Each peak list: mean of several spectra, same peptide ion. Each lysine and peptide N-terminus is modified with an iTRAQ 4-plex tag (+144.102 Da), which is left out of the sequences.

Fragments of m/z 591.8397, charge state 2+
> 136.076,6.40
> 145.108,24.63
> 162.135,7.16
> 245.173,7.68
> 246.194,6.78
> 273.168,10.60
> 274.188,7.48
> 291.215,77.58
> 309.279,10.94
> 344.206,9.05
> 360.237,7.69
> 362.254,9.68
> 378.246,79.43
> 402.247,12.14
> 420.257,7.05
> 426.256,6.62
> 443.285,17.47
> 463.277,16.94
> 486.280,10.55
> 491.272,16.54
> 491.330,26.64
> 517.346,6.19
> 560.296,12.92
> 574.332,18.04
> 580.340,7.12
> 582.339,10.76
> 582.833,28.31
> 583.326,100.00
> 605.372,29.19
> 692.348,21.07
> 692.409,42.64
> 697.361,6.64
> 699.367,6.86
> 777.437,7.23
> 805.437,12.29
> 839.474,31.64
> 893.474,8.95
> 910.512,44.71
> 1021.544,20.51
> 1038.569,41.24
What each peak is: {"145.108": "intact tag", "245.173": "a(1)", "273.168": "b(1)", "274.188": "y(1)-NH3", "291.215": "y(1)", "344.206": "b(2)", "360.237": "y(2)-H2O", "378.246": "y(2)", "463.277": "a(3)", "491.272": "b(3)", "491.330": "y(3)", "560.296": "b(4)-H2O", "582.833": "precursor-H2O++", "583.326": "precursor-NH3++", "605.372": "y(4)", "692.348": "b(5)", "692.409": "y(5)", "777.437": "a(6)", "805.437": "b(6)", "839.474": "y(6)", "910.512": "y(7)"}
Peptide matches:
- QAFSNLSK (confidence 99%)
Mods: only the fixed ones
Calculated mass: 1181.6648 Da
Bonds covered: 7 of 7
Residues whose order the peaks leave open: none

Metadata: Organism(s): Plasmodium falciparum. The fragments were produced by HCD.